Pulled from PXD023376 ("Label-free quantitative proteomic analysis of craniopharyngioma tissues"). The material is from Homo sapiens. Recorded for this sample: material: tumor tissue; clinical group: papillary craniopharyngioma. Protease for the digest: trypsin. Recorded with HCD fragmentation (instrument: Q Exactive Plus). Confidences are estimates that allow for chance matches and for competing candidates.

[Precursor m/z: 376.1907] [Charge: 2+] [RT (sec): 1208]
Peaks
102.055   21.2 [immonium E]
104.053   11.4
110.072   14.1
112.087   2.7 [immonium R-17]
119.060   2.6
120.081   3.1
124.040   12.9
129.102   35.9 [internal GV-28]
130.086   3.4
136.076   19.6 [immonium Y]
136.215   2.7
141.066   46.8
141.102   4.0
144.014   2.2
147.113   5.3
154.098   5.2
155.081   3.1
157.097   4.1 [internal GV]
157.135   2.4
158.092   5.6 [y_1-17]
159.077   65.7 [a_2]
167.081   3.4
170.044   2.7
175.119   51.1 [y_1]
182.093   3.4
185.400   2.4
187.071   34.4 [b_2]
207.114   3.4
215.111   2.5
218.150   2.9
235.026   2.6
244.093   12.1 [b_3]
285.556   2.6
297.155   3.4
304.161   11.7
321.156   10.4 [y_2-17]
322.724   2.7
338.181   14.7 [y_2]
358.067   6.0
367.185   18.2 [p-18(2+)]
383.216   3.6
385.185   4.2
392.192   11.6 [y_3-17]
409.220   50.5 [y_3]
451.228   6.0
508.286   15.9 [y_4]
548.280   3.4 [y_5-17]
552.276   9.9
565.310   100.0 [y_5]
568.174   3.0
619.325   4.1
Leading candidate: GEGVAYR - 99%
Mods: none
Formula: C32H50N10O11
Explained intensity: 70%
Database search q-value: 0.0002
Neutral mass: 750.367 Da